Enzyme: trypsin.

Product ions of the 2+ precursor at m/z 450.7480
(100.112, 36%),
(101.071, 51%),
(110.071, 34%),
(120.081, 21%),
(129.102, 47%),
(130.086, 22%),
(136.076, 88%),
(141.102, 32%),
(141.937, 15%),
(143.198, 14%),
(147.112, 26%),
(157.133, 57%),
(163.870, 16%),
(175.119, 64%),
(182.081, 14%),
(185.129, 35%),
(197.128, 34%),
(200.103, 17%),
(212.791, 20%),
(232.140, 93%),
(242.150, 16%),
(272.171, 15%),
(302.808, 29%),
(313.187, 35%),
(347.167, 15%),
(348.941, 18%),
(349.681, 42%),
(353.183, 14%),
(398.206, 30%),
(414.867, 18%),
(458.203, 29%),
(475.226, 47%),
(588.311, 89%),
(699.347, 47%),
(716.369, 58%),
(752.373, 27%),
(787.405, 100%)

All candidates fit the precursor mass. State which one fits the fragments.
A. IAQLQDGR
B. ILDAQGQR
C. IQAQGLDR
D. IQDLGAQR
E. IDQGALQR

Choice A (IAQLQDGR). Number of matched b and y ions: 9 for A, 2 for B, 5 for C, 3 for D and 2 for E.

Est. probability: 99%
Fragment assignments: 787.41 = y7, 232.14 = y2, 588.31 = y5, 175.12 = y1, 716.37 = y6, 157.13 = a2, 101.07 = immonium Q, 475.23 = y4, 699.35 = y6-NH3, 349.68 = y6-H2O^2, 313.19 = b3, 185.13 = b2, 458.20 = y4-NH3, 200.10 = int AQ, 242.15 = int QL, 347.17 = y3